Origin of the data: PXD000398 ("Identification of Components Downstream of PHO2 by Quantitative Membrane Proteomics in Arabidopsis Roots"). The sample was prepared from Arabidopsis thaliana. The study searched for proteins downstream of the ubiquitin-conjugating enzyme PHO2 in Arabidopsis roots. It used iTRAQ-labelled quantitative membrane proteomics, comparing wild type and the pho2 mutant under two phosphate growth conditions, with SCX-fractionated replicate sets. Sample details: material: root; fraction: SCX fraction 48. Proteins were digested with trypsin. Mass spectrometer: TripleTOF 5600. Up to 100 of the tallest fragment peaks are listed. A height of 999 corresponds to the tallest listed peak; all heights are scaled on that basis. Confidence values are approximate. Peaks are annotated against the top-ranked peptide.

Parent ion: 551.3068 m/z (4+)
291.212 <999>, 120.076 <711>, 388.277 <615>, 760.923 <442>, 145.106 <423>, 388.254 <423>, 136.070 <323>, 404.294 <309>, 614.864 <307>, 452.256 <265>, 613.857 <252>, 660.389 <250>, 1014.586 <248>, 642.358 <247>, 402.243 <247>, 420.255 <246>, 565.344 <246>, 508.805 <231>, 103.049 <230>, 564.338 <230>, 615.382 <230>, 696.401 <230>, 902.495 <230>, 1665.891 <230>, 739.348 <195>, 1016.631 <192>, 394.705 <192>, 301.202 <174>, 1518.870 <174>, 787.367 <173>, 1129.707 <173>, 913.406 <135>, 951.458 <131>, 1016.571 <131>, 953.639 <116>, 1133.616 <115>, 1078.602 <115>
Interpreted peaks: y1 (291.212), b5++ (452.256), b6 (1016.571), b6++ (508.805), b7++ (565.344), b8++ (614.864), b9++ (696.401), b10++ (760.923)
Ranked matches: {"[iTRAQ4plex]-EDK[iTRAQ4plex]ELLLVYEFM[Oxidation]PK[iTRAQ4plex]": "very strong"}
Elemental formula: C94[13C]9H164N19[15N]3O28S
Calculated mass: 2201.2019 Da
Mass error: -1.7 ppm
Bonds covered: 7 of 13
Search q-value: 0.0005
Source protein: Probable serine/threonine-protein kinase CST (CST, P27450)
Organism: Arabidopsis thaliana
Order not shown by the fragments: E1-L5, F11-P13